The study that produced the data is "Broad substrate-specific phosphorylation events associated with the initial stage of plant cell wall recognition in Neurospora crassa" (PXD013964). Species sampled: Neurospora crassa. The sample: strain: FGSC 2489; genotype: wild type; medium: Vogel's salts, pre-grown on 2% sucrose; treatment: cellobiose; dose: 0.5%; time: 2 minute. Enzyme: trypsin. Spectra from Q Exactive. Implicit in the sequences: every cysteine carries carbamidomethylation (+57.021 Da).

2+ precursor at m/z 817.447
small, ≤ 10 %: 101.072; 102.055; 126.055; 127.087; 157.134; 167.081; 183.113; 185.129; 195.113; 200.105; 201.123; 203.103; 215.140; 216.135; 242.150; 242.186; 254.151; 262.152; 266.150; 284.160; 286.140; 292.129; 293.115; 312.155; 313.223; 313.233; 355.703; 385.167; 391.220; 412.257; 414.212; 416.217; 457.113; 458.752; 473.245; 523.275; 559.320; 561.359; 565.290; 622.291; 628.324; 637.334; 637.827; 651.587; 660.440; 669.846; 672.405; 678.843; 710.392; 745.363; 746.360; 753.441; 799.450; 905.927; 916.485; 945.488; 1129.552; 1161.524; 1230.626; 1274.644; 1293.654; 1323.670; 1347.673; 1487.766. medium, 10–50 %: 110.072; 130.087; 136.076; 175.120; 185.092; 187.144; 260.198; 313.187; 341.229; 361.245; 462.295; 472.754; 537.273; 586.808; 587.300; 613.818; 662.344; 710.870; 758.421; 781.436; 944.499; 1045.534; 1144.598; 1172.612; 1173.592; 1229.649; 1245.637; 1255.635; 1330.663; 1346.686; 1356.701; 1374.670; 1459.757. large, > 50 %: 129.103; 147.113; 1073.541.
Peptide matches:
1) IARPGSQAYEVTTIK 99%
Modified residues: none
Chemical formula: C72H120N20O23
Calculated monoisotopic mass: 1632.8835 Da
From protein: Dipeptidyl-peptidase V (NCU03290, V5IQR9)
Observed mass: 1632.879 Da
Explained peaks: y1 (147.113); y2 (260.198); y3 (361.245); y4 (462.295); y5 (561.359); y12 (1293.654); b2 (185.129); b3 (341.229); b7 (710.392); b7^2 (355.703); b8 (781.436); b8^2 (391.220); b9 (944.499); b9^2 (472.754); b10 (1073.541); b10^2 (537.273); b11 (1172.612); b11^2 (586.808); b12^2 (637.334); b14 (1487.766); y1-H2O (129.103); y1-NH3 (130.087); y2-H2O (242.186); y6-H2O (672.405); b12-H2O (1255.635); b12-H2O^2 (628.324); b13-H2O (1356.701); b13-H2O^2 (678.843); a2 (157.134); a3 (313.233); a8 (753.441); int VT-H2O (183.113); int TT-H2O (185.092); int TI-CO (187.144); int QA (200.105); int VT (201.123); int TT (203.103); int TI (215.140); int YE (293.115); immonium Q (101.072); immonium E (102.055); immonium Y (136.076)